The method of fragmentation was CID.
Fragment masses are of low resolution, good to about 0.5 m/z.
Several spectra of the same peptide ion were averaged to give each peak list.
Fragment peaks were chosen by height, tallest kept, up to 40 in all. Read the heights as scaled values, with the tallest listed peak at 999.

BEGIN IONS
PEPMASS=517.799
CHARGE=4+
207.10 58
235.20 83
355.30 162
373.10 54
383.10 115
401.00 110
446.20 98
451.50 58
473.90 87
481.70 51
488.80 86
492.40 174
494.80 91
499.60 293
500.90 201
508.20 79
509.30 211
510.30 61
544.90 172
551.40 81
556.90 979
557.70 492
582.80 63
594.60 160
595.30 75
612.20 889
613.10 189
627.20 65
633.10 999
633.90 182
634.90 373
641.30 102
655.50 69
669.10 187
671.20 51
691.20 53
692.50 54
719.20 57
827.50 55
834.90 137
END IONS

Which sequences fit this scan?
GDDITMVLILPKPEKSLAK (firm)

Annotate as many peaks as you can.
y9^2 499.60, y11^2 612.20, y12^2 669.10, y15^2 834.90, y15^3 556.90, y16^3 594.60, y18^3 671.20, b4 401.00, b4-H2O 383.10, b8-H2O 827.50, b6 or y17^3 633.10